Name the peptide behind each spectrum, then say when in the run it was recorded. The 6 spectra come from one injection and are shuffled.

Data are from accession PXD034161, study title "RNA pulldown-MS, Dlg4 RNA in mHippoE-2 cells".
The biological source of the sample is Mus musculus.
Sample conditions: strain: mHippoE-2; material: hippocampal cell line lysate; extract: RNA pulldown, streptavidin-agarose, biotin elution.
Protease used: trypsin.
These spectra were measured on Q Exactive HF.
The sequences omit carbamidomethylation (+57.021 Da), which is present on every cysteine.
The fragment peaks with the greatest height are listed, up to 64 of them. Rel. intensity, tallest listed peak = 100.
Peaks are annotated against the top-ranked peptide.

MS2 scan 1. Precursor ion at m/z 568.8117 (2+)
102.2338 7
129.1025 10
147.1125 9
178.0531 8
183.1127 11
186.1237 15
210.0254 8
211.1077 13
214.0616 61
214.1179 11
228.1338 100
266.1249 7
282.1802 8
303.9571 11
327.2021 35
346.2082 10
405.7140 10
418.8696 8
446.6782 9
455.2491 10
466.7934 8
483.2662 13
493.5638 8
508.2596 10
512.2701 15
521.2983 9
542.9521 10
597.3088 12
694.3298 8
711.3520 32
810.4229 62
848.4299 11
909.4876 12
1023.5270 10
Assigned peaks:
147.11 → y1 +K
346.21 → y3 +QA
483.27 → y4 +H
597.31 → y5 +N
711.35 → y6 +N
810.42 → y7 +V
405.71 → y7^2
909.49 → y8 +V
455.25 → y8^2
1023.53 → y9 +N
512.27 → y9^2
228.13 → b2 +IN
327.20 → b3 +V
129.10 → y1-18
694.33 → y6-17
211.11 → b2-17
186.12 → internal-NV-28
214.12 → internal-NV
266.12 → internal-HQ
Best match: INVVNNHQAK (very strong, 99%)
RT (min): 29.0

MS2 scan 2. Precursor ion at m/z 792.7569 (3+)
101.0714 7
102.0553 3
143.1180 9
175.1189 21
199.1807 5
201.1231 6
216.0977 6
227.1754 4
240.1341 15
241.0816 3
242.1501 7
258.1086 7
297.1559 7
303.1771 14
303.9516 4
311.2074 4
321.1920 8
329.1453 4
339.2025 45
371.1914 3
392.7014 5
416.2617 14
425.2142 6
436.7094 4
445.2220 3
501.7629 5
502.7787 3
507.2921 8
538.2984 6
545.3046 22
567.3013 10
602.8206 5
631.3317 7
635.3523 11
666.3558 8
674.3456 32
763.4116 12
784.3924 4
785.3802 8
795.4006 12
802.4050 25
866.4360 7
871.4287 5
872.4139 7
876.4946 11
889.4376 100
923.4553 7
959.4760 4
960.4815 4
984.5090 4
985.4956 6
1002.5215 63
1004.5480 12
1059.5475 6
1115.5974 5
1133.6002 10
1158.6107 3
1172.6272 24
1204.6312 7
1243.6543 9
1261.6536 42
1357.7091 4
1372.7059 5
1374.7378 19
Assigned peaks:
175.12 → y1 +R
303.18 → y2 +Q
416.26 → y3 +L
545.30 → y4 +E
674.35 → y5 +E
802.41 → y6 +Q
889.44 → y7 +S
445.22 → y7^2
1002.52 → y8 +L
501.76 → y8^2
1115.60 → y9 +I
1172.63 → y10 +G
1243.65 → y11 +A
1372.71 → y12 +E
240.13 → b2 +[Gln->pyro-Glu]-QK
339.20 → b3 +V
507.29 → b5 +PA
635.35 → b6 +Q
763.41 → b7 +Q
876.49 → b8 +L
1004.55 → b9 +Q
502.78 → b9^2
1133.60 → b10 +E
567.30 → b10^2
1204.63 → b11 +A
602.82 → b11^2
1261.65 → b12 +G
631.33 → b12^2
1374.74 → b13 +I
784.39 → y6-18
785.38 → y6-17
392.70 → y6-18^2
871.43 → y7-18
872.41 → y7-17
436.71 → y7-17^2
984.51 → y8-18
985.50 → y8-17
321.19 → b3-18
1357.71 → b13-17
311.21 → a3
199.18 → internal-IL-28
201.12 → internal-LS
216.10 → internal-SQ
227.18 → internal-IL
242.15 → internal-QL
258.11 → internal-QE
297.16 → internal-PAQ
329.15 → internal-QEA
371.19 → internal-LQE
425.21 → internal-PAQQ
538.30 → internal-PAQQL
666.36 → internal-PAQQLQ
101.07 → imm Q
102.06 → imm E
Best match: [Gln->pyro-Glu]-QKVPAQQLQEAGILSQEELQR (very strong, 99%)
RT (min): 73.1

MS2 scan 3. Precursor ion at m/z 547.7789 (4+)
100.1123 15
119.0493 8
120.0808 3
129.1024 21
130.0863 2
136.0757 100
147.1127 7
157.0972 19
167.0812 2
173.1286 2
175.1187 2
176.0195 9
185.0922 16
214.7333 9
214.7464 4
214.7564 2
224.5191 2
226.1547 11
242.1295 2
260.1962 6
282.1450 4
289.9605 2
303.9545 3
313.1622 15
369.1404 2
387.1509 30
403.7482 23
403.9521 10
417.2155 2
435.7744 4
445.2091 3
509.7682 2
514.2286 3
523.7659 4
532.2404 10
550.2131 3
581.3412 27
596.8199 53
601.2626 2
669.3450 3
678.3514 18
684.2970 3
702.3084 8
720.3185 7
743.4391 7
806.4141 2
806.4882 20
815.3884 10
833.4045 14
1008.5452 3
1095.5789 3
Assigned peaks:
147.11 → y1 +K
260.20 → y2 +L
581.34 → y5 +PSH
806.49 → y7 +PK
403.75 → y7^2
1008.55 → y9 +SD
1095.58 → y10 +S
596.82 → y11^2 +P
678.35 → y12^2 +Y
185.09 → b2 +SP
282.15 → b3 +P
532.24 → b5 +SY
720.32 → b7 +ST
833.40 → b8 +L
129.10 → y1-18
130.09 → y1-17
669.35 → y12-18^2
167.08 → b2-18
514.23 → b5-18
601.26 → b6-18
702.31 → b7-18
815.39 → b8-18
157.10 → a2
226.15 → internal-PK
387.15 → internal-PSSD
445.21 → internal-PPSY
136.08 → imm Y
Best match: SPPSYSTLYPSSDPKPSHLK (very strong, 98%)
RT (min): 49.5

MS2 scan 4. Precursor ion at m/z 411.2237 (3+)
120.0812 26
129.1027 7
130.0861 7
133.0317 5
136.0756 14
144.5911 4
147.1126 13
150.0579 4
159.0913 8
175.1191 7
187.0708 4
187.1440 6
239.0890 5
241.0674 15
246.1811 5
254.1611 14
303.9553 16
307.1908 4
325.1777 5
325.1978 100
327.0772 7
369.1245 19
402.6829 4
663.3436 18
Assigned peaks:
147.11 → y1 +K
246.18 → y2 +V
663.34 → y6
254.16 → b2 +RP
325.20 → b3 +A
129.10 → y1-18
130.09 → y1-17
307.19 → b3-18
120.08 → imm F
159.09 → imm W
Best match: RPAPFGSSWVK (very strong, 99%)
RT (min): 54.0

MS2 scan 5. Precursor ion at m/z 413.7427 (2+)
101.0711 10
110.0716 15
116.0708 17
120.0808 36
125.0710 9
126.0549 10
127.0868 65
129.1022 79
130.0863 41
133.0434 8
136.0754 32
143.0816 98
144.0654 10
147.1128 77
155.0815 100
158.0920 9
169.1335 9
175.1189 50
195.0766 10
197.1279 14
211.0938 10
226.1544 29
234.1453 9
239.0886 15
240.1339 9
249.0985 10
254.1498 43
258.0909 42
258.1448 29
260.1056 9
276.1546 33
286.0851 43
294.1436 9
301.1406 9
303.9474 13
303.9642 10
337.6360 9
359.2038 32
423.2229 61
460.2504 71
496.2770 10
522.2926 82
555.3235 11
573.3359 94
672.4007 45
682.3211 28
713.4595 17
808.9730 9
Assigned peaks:
175.12 → y1 +R
359.20 → y3 +PS
460.25 → y4 +T
573.34 → y5 +L
672.40 → y6 +V
155.08 → b2 +GP
254.15 → b3 +V
158.09 → y1-17
555.32 → y5-18
127.09 → a2
226.15 → a3
Best match: GPVLTPSR (very strong, 99%)
RT (min): 36.5

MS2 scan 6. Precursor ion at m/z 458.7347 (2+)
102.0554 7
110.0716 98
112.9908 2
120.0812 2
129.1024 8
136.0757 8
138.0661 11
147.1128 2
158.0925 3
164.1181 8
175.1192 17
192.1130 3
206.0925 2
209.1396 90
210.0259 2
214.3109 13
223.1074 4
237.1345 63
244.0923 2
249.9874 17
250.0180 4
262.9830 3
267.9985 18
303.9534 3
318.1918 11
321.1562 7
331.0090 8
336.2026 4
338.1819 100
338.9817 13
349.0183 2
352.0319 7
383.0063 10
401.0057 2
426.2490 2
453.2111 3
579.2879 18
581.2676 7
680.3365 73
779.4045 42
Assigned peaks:
175.12 → y1 +R
338.18 → y2 +Y
453.21 → y3 +D
581.27 → y4 +Q
680.34 → y5 +V
779.40 → y6 +V
237.13 → b2 +HV
336.20 → b3 +V
579.29 → b5 +QD
158.09 → y1-17
321.16 → y2-17
318.19 → b3-18
209.14 → a2
244.09 → internal-QD
110.07 → imm H
136.08 → imm Y
Best match: HVVQDYR (very strong, 99%)
RT (min): 27.6